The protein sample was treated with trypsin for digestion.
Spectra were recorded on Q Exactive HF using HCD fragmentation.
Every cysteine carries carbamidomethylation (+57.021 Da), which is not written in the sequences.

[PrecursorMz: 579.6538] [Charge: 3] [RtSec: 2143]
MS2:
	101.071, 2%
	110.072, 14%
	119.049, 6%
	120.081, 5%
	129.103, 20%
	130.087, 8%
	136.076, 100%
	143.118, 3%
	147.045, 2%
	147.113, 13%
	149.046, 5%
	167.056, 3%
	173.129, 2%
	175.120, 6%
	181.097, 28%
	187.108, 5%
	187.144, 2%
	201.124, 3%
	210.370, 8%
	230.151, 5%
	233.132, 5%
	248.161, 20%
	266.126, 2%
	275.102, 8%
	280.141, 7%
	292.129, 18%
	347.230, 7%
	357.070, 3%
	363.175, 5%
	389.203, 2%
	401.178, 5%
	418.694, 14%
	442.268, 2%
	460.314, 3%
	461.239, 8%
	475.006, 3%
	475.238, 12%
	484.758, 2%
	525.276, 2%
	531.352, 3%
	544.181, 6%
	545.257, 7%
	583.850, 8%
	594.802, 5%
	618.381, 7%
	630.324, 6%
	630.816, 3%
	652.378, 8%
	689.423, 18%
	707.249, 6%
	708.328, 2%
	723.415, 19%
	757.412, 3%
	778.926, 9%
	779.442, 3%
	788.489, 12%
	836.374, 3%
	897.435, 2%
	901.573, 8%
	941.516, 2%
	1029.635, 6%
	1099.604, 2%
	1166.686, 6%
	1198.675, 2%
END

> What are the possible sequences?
{"YQAAHHQLVASALVTK": "99%"}

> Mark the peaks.
147.113,y1
248.161,y2
347.230,y3
460.314,y4
531.352,y5
618.381,y6
689.423,y7
788.489,y8
901.573,y9
1029.635,y10
1166.686,y11
583.850,y11^2
652.378,y12^2
723.415,y14^2
292.129,b2
708.328,b6
836.374,b7
418.694,b7^2
475.238,b8^2
129.103,y1-H2O
130.087,y1-NH3
230.151,y2-H2O
778.926,y15-NH3^2
275.102,b2-NH3
594.802,b11-H2O^2
630.324,b12-H2O^2
630.816,b12-NH3^2
173.129,int(VT-CO)
201.124,int(VT)
266.126,int(HQ)
280.141,int(AAH)
101.071,Q immonium
110.072,H immonium
136.076,Y immonium

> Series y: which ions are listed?
y1, y2, y3, y4, y5, y6, y7, y8, y9, y10, y11, y12 and y14.

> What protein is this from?
6-phospho-beta-glucosidase, bglA3 (bglA3, Q184T3), residues 206 to 221.

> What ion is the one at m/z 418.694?
Peak m/z 418.694 -> b7^2: the first 7 residues (YQAAHHQ), charge 2+.

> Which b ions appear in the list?
b2, b6, b7 and b8.